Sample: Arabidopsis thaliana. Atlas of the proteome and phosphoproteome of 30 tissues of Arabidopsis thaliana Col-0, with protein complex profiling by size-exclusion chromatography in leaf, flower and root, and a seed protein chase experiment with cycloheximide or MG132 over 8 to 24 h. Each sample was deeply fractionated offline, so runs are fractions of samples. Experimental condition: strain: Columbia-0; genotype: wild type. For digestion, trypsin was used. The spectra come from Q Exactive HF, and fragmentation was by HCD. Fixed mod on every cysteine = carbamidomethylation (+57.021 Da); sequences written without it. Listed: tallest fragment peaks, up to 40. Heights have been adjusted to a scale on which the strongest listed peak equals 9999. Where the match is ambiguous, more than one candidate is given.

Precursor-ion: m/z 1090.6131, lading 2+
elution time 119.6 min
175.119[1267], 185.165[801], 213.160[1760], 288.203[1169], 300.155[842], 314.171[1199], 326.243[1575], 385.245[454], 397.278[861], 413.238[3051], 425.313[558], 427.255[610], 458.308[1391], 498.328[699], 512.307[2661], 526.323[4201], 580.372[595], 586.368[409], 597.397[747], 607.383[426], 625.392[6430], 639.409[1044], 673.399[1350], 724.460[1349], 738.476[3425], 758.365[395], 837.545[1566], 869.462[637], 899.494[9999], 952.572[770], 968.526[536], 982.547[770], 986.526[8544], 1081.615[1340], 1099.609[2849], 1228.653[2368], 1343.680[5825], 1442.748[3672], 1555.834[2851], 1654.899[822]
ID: LVIAEVLVDELSPESQGIIR, very strong
PTMs: none
Elemental formula: C97H166N24O32
Calculated monoisotopic mass: 2179.2100 Da
Mass error: +0.8 ppm
Bonds covered: 16 of 19
Precursor neutral mass: 2179.212 Da
Ion assignments: [(899.494, "y(8)"), (986.526, "y(9)"), (625.392, "b(6)"), (1343.680, "y(12)"), (526.323, "b(5)"), (1442.748, "y(13)"), (738.476, "b(7)"), (413.238, "internal VIAE"), (1555.834, "y(14)"), (1099.609, "y(10)"), (1228.653, "y(11)"), (213.160, "b(2)"), (326.243, "b(3)"), (837.545, "b(8)"), (458.308, "y(4)"), (673.399, "y(6)"), (1081.615, "b(10)"), (175.119, "y(1)"), (314.171, "internal IAE"), (288.203, "y(2)"), (397.278, "b(4)"), (300.155, "internal AEV"), (1654.899, "y(15)"), (185.165, "a(2)"), (952.572, "b(9)"), (597.397, "a(6)"), (498.328, "a(5)"), (427.255, "internal VLVD"), (607.383, "b(6)-H2O"), (586.368, "y(5)")]